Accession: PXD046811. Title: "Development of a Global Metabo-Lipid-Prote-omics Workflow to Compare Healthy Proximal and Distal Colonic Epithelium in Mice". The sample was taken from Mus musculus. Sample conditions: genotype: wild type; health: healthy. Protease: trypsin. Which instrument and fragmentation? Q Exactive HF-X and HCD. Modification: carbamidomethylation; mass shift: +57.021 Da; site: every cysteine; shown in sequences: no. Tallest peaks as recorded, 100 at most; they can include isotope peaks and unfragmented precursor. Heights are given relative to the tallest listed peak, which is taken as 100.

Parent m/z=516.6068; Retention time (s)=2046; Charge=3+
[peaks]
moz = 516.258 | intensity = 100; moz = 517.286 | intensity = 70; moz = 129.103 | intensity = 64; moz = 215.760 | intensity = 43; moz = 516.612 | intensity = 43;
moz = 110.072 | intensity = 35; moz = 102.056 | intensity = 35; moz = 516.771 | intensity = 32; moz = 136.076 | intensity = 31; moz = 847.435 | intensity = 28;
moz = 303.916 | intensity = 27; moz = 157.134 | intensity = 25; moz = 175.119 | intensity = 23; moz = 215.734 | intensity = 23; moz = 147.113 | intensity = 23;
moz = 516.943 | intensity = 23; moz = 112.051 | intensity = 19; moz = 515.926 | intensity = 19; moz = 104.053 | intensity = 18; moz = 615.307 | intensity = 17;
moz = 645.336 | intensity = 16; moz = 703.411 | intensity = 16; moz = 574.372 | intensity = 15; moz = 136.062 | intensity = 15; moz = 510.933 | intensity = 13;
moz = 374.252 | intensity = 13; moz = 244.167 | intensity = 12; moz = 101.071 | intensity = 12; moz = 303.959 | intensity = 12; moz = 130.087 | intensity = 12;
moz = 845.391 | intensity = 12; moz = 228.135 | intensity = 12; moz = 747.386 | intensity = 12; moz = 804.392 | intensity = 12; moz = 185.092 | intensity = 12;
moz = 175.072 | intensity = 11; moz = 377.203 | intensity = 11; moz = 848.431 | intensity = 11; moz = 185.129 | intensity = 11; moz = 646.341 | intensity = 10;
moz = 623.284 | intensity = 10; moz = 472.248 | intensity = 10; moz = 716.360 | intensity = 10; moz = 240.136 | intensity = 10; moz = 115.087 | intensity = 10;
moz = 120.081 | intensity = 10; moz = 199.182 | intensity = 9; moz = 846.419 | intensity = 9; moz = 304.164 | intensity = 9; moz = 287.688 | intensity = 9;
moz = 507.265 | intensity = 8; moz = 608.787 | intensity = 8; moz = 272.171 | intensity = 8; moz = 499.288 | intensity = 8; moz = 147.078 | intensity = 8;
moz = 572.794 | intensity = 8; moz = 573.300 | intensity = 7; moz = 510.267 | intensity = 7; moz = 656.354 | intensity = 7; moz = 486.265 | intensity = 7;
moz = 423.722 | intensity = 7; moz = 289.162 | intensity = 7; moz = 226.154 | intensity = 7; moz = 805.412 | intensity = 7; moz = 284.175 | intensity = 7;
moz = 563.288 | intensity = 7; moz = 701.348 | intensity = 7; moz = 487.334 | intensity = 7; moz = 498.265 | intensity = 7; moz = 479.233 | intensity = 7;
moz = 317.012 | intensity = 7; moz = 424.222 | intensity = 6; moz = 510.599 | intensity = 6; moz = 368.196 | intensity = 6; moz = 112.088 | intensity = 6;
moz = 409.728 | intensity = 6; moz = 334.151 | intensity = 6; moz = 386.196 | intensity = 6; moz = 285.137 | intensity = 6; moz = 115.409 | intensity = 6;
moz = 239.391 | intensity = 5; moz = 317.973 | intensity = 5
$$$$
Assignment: LRN[+0.9840]TETEESLAKR
Confidence: probable
Runners-up: none
PTMs: deamidation on N3 | Calculated monoisotopic mass: 1546.7951 Da | Error: +2.2 ppm | Explained intensity: 16% | Backbone bonds with an ion: 8 of 12 | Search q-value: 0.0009 | Protein: Guanylate kinase (Guk1, Q64520) | Protein positions: 136-148 | Residues whose order the peaks leave open: L1-T4, A11-K12
Assignments: 175.119 -> y1 +R | 374.252 -> y3 +AK | 487.334 -> y4 +L | 244.167 -> y4++ | 574.372 -> y5 +S | 287.688 -> y5++ | 703.411 -> y6 +E | 486.265 -> b4 | 615.307 -> b5 +E | 716.360 -> b6 +T | 845.391 -> b7 +E | 368.196 -> b3-NH3 | 510.933 -> precursor-NH3+++ | 102.056 -> immonium E | 112.088 -> immonium R-NH3